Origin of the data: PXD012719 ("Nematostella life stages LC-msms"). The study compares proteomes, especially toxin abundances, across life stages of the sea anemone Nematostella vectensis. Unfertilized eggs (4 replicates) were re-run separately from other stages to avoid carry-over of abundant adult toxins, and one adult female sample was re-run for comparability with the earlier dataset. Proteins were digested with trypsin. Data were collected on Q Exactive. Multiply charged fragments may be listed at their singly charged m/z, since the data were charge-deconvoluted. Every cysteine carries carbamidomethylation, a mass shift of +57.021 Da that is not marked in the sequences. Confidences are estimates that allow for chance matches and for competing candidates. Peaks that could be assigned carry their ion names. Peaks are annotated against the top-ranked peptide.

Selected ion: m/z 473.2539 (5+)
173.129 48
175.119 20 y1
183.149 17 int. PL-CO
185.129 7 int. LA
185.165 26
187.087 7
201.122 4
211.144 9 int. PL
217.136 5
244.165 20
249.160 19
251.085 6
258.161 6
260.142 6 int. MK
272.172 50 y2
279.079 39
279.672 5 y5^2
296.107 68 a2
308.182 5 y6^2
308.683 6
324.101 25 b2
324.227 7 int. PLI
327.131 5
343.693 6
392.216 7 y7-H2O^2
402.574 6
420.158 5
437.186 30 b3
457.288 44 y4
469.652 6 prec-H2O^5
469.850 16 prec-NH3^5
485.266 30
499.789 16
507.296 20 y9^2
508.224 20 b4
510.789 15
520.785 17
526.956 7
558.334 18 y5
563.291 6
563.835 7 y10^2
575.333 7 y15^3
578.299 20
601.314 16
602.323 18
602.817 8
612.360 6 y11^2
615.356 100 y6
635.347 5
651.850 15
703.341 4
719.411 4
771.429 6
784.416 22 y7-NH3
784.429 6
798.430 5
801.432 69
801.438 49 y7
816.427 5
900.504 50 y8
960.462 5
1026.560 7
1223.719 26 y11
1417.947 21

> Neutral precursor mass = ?
Multiplying (m/z − 1.00728) by 5 gives a neutral mass of 2361.233 Da.

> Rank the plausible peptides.
CYLAMKEDKPLIVWGTGKPR (prob. 99%)

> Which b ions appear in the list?
b2, b3 and b4.